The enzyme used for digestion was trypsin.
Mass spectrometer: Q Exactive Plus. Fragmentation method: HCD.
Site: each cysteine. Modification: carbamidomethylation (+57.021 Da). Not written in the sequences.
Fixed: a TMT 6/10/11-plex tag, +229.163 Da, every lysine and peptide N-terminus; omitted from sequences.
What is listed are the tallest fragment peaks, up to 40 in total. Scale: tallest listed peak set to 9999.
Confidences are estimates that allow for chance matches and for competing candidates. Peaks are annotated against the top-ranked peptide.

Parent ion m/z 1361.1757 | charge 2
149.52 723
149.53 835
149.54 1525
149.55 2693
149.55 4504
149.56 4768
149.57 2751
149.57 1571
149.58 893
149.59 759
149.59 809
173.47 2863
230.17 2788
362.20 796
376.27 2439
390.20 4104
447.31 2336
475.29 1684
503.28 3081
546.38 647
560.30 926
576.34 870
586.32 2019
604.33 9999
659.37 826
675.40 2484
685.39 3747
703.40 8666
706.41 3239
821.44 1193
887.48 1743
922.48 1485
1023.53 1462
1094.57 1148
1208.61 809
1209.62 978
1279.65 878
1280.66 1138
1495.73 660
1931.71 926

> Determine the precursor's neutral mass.
2720.337 Da; that is (m/z − 1.00728) times 2.

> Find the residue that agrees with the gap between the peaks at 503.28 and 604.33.
Gap: 101.05 | Match: threonine (T) | Residue mass: 101.05

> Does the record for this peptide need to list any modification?
No modification to report.

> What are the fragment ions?
376.27 y1 +K
447.31 y2 +A
546.38 y3 +V
706.41 y4 +C
821.44 y5 +D
922.48 y6 +T
1023.53 y7 +T
1094.57 y8 +A
1208.61 y9 +N
1279.65 y10 +A
390.20 b1 +C
503.28 b2 +I
604.33 b3 +T
703.40 b4 +V
887.48 b6 +PS
586.32 b3-H2O
685.39 b4-H2O
1209.62 b9-H2O
1495.73 b12-H2O
362.20 a1
475.29 a2
576.34 a3
675.40 a4
230.17 tag ion
1280.66 y10+i

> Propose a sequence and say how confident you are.
CITVPSPNESQANATTDCVAK
Match probability: 0.99

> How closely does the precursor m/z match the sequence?
Calculated m/z 1361.1830 implies an error of -5.4 ppm.